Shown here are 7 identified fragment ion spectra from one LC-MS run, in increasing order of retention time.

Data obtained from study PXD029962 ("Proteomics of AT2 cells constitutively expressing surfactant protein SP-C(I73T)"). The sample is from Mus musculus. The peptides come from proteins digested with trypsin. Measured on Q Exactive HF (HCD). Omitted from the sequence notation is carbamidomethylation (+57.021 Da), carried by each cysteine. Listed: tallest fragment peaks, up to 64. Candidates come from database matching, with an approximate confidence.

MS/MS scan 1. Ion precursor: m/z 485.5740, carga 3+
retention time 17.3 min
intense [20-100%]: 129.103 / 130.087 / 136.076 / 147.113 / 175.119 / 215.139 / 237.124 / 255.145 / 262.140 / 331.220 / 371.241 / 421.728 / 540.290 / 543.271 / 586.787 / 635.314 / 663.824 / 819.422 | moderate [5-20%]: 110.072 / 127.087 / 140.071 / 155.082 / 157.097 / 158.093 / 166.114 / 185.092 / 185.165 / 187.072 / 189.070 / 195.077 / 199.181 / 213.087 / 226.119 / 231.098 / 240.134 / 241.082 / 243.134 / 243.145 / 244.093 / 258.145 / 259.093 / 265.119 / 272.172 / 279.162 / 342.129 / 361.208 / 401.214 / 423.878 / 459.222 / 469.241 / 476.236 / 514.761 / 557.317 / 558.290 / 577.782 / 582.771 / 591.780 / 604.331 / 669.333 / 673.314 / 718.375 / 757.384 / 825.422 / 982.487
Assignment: LEETYTNKDVDK (99%)
Formula: C62H99N15O25; Intensity explained: 30%; Source protein: Hydroxymethylglutaryl-CoA synthase, mitochondrial (Hmgcs2, P54869); Measured neutral mass: 1453.700 Da
Peak identities:
129.103: y1-18
130.087: y1-17
136.076: Y immonium
147.113: y1
215.139: a2
243.134: b2
262.140: y2
361.208: y3
459.222: internal TNKD
476.236: y4
604.331: y5
718.375: y6
819.422: y7
982.487: y8

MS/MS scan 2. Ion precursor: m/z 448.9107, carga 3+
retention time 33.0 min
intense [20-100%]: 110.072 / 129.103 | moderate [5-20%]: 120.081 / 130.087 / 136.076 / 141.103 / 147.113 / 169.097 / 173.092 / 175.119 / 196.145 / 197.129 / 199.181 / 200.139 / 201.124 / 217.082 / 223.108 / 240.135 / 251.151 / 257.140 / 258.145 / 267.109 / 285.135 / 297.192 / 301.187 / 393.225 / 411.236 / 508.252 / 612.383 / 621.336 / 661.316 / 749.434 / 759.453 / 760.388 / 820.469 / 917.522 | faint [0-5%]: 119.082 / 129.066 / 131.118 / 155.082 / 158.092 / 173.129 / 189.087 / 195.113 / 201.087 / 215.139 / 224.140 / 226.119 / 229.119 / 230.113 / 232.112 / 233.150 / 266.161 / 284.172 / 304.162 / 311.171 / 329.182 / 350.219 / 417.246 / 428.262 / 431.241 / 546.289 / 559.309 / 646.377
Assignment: QLSQKVDELER (90%)
Formula: C56H97N17O21; Intensity explained: 12%; Source protein: Outer dense fiber protein 2 (Odf2, A3KGV1); Measured neutral mass: 1343.710 Da
Peak identities:
158.092: y1-17
175.119: y1
224.140: b2-18
301.187: a3
304.162: y2
311.171: b3-18
329.182: b3
417.246: y3
546.289: y4
661.316: y5
760.388: y6
Probable second peptide in the scan: VKAEPAKIDAFR, charge 3, m/z 448.93; its peaks: y3 393.225, y4 508.252, y5 621.336, y6 749.434, y7 820.469, y8 917.522

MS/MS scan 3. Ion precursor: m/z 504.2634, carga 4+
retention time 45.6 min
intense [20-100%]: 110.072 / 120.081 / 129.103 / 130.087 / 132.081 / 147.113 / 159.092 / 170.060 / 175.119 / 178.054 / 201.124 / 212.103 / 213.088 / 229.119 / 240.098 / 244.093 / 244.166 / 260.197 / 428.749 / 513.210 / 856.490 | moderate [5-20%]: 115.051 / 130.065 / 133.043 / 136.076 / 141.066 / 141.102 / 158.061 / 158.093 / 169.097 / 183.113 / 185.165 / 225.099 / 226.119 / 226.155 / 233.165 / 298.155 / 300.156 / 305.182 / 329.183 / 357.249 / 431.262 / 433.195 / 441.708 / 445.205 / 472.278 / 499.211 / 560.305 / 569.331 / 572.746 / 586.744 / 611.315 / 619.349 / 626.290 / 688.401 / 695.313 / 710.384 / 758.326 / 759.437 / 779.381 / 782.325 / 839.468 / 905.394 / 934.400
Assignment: WKNSDEADLVPAKEANVK (90%)
Formula: C88H140N24O30; Intensity explained: 30%; Source protein: Chromobox protein homolog 1 (Cbx1, P83917); Measured neutral mass: 2013.024 Da
Peak identities:
129.103: y1-18
130.087: y1-17
147.113: y1
158.093: b2^2
159.092: W immonium
298.155: b2-17
300.156: internal ADL
329.183: internal AKE
428.749: y8^2
431.262: y4
445.205: internal KNSD
560.305: y5
611.315: internal PAKEAN
619.349: y12-17^2
688.401: y6
759.437: y7
839.468: y8-17
856.490: y8

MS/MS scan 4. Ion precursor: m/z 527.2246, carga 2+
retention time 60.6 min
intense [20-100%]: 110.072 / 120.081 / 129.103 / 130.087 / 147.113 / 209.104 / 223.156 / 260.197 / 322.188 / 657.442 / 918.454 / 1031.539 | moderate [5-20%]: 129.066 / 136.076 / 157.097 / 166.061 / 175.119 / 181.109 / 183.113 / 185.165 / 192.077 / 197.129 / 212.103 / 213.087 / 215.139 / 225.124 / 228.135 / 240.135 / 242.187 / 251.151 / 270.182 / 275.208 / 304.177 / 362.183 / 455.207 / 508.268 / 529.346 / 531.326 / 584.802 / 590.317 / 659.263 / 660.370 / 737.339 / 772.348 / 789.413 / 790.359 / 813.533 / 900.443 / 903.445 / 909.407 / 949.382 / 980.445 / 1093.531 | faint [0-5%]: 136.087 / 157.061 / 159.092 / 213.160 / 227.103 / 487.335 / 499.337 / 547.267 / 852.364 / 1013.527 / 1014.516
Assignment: NSDNDWFR (90%)
Formula: C45H60N14O16; Intensity explained: 12%; Source protein: Ubiquitin-fold modifier-conjugating enzyme 1 (Ufc1, Q9CR09); Measured neutral mass: 1052.435 Da
Peak identities:
120.081: F immonium
159.092: W immonium
175.119: y1
304.177: y2-18
322.188: y2
508.268: y3
737.339: y5
852.364: y6
Probable second peptide in the scan: AGVLAHLEEERDLK, charge 3, m/z 527.29; its peaks: b2 129.066, y1 147.113, b3 228.135, y2 260.197, y4 531.326, y5 660.370, y6 789.413, y7 918.454, y8 1031.539

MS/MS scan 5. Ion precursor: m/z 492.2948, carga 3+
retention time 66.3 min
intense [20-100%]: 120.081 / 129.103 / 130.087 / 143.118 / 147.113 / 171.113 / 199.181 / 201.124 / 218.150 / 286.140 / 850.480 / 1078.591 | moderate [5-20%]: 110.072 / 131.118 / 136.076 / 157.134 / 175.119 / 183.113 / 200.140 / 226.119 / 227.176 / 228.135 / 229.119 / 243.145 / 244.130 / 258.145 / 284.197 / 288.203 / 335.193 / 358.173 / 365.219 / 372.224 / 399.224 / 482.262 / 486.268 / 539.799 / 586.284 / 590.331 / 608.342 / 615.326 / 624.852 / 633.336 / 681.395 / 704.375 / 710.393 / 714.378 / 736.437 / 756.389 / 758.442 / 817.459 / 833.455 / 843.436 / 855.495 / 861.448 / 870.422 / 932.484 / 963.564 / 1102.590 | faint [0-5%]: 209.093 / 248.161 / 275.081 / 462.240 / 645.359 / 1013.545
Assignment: IIGIDINKDKFAK (95%)
Formula: C68H115N17O19; Intensity explained: 77%; Source protein: Alcohol dehydrogenase class-3 (Adh5, P28474); Measured neutral mass: 1473.863 Da
Peak identities:
120.081: F immonium
129.103: y1-18
130.087: y1-17
143.118: internal IG-28
147.113: y1
171.113: internal IG
183.113: y3^2
199.181: a2
200.140: y2-18
201.124: y2-17
218.150: y2
227.176: b2
228.135: internal IN
229.119: internal ID
243.145: internal NK
244.130: internal KD
284.197: b3
286.140: internal GID
358.173: internal NKD
365.219: y3
372.224: internal KDK
399.224: internal IGID
486.268: internal NKDK
539.799: y9^2
590.331: y5-18
608.342: y5
624.852: y11^2
681.395: y12^2
736.437: y6
833.455: y7-17
850.480: y7
963.564: y8
1078.591: y9

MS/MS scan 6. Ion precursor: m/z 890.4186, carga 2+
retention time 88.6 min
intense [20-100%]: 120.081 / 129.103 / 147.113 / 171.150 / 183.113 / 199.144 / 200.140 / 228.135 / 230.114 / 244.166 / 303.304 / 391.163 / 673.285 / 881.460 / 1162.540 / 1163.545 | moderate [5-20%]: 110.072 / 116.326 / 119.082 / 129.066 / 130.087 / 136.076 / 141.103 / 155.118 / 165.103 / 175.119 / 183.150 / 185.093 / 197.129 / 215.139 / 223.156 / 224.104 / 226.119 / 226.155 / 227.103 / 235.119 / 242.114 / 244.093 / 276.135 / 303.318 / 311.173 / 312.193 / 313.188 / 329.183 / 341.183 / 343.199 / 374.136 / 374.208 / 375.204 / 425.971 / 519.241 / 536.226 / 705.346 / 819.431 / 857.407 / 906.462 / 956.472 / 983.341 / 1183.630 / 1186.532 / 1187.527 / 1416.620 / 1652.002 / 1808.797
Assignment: NIFQDPCSLSVENEK (90%)
Formula: C75H118N20O28S; Intensity explained: 29%; Measured neutral mass: 1778.823 Da
Peak identities:
120.081: F immonium
129.103: y1-18
130.087: y1-17
147.113: y1
200.140: a2
228.135: b2
375.204: b3
391.163: internal FQD
519.241: y4
705.346: y6

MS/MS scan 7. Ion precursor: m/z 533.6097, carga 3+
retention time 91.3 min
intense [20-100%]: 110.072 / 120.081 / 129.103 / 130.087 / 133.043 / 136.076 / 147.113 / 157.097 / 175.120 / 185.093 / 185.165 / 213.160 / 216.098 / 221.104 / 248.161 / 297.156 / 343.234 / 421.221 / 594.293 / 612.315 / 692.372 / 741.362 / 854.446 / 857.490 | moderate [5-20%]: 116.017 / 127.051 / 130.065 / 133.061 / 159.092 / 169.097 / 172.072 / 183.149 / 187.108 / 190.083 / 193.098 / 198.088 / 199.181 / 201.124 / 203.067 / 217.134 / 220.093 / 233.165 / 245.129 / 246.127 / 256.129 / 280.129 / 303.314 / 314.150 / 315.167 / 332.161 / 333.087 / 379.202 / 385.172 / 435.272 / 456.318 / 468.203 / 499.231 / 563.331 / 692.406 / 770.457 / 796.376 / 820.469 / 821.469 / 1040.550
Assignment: DGCILGYKEQFLR (90%)
Formula: C71H111N19O21S; Intensity explained: 19%; Source protein: Sortilin (Sort1, Q6PHU5); Measured neutral mass: 1597.807 Da
Peak identities:
120.081: F immonium
133.043: C(cam) immonium
136.076: Y immonium
175.120: y1
333.087: b3
435.272: y3
563.331: y4
692.372: y5
820.469: y6
1040.550: y8
Probable second peptide in the scan: IPSWQIPVK, charge 2, m/z 534.32; its peaks: y1 147.113, y3 343.234, y4 456.318, b5 612.315, y6 770.457, y7 857.490